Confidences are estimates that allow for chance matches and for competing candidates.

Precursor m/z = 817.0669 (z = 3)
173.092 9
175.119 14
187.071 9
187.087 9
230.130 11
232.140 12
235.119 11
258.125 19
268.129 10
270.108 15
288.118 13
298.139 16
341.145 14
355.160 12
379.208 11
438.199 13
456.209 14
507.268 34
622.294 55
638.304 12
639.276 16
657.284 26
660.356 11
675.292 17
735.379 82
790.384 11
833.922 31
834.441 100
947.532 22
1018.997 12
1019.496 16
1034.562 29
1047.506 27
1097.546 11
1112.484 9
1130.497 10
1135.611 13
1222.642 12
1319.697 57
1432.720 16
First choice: GETATSGAPAEGTPSTSLVLDQFGR (confident)
Modifications: none; Chemical formula: C103H165N29O40; Explained intensity: 73%; Bonds covered: 15 of 24; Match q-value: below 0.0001; Source protein: ATP-dependent protease, Hsp 100, part of multi-chaperone system with DnaK, DnaJ, and GrpE (clpB, Q0RB85); Location: 149-173; Species: Frankia alni; Observed mass: 2448.179 Da; Residues whose order the peaks leave open: G1-E2, A4-A8, P9-T13
Interpreted peaks: int(TA) at 173.092; y1 at 175.119; b2 at 187.071; y2 at 232.140; b3-H2O at 270.108; b3 at 288.118; int(PAE) at 298.139; b4-H2O at 341.145; int(PAEG) at 355.160; y3 at 379.208; int(PAEGT) at 456.209; y4 at 507.268; y5 at 622.294; b8-H2O at 657.284; y12 2+ at 660.356; b8 at 675.292; y6 at 735.379; y7 at 834.441; y8 at 947.532; y9 at 1034.562; b13-H2O at 1112.484; b13 at 1130.497; y10 at 1135.611; y11 at 1222.642; y12 at 1319.697

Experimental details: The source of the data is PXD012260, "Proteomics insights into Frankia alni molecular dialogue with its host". The sample originates from Frankia alni ACN14a. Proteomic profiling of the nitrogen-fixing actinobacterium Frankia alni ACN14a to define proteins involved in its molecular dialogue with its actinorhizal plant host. The sample: strain: ACN14a. Proteins were cut into peptides with trypsin. MS instrument: Q Exactive.